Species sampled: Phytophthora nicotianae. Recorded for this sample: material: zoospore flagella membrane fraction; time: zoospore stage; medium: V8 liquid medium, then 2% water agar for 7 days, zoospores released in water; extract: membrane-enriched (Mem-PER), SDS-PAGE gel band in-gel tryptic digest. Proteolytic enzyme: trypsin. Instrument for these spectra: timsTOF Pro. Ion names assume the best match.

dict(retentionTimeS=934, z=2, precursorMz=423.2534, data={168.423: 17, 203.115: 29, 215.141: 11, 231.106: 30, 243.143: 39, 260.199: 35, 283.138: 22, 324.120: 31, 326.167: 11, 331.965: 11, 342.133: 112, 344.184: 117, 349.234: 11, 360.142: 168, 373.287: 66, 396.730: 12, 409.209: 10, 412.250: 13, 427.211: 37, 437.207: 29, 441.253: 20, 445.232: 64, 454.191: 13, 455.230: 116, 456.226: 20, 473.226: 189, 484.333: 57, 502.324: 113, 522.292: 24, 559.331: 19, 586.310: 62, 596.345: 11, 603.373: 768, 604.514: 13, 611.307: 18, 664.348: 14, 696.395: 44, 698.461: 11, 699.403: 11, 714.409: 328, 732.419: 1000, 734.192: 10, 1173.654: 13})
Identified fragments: 260.20 is y2, 373.29 is y3, 502.32 is y4, 603.37 is y5, 732.42 is y6, 344.18 is b3, 473.23 is b4, 586.31 is b5, 699.40 is b6, 714.41 is y6-H2O, 326.17 is b3-H2O, 215.14 is a2, 445.23 is a4, 342.13 is int. ETE-H2O, 360.14 is int. ETE
Best hit: IETEIIK (98%)
Modifications: none; Intensity explained: 82%; Backbone bonds with an ion: 6 of 6; Precursor neutral mass: 844.492 Da